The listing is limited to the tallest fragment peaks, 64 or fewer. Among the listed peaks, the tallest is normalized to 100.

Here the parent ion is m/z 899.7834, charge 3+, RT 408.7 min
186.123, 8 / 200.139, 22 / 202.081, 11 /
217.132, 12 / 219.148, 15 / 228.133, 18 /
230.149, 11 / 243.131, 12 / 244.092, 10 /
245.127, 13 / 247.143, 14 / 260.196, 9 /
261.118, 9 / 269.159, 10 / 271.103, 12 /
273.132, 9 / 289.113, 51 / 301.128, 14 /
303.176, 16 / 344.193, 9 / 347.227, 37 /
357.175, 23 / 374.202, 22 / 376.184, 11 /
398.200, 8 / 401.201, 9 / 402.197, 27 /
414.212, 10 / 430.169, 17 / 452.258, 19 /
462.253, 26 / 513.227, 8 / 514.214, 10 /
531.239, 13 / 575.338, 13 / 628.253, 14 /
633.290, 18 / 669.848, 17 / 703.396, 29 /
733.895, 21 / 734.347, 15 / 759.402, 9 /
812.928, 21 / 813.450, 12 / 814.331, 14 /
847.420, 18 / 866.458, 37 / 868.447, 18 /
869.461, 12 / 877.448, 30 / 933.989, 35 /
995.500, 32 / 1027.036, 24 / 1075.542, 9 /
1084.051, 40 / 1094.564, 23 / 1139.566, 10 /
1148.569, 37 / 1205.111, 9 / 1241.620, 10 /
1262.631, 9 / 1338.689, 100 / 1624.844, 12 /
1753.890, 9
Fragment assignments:
mz,ion
1338.69,y12+
289.11,b3+
1084.05,y19++
347.23,y3+
866.46,y8+
1148.57,y20++
933.99,y17++
995.50,y9+
877.45,y16++
703.40,y7+
402.20,b4+
462.25,y4+
1027.04,y18++
357.18,internal NLE
1094.56,y10+
200.14,internal NL-CO
374.20,a4+
733.90,y13++
812.93,y15++
228.13,internal NL
868.45,y16-H2O++
430.17,internal ENW
669.85,y12++
219.15,internal FV-CO
247.14,internal FV
814.33,b7-NH3+
628.25,b6-NH3+
301.13,internal NW
575.34,y5+
531.24,b5+
245.13,internal PF
243.13,internal LE
1624.84,y15+
271.10,b3-H2O+
217.13,internal PF-CO
202.08,internal SN
376.18,internal FVE
230.15,internal TK
514.21,b5-NH3+
414.21,internal NWI
244.09,internal EN
1139.57,y20-H2O++
1205.11,y21++
344.19,internal PFV
260.20,y2+
401.20,internal IEGT
273.13,internal NW-CO
1075.54,y19-NH3++
1753.89,y16+
261.12,a3+
513.23,b5-H2O+
Match: SSNLENWIEGTKPFVEYGAIDSLK
Reliability: 99%
Next best: nothing close
Modified residues: none
Formula: C122H185N29O40
Mass error: -1.8 ppm
Intensity explained: 86%
Bond coverage: 17 of 23
Observed mass: 2696.328 Da
Residues the ladder does not order: S1-N3, G10-T11, P13-F14, G18-A19, L23-K24

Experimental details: The sample was taken from Trichoplax sp. H2. The sample: material: whole animals. Proteins were cut into peptides with trypsin. Acquired on Q Exactive with HCD.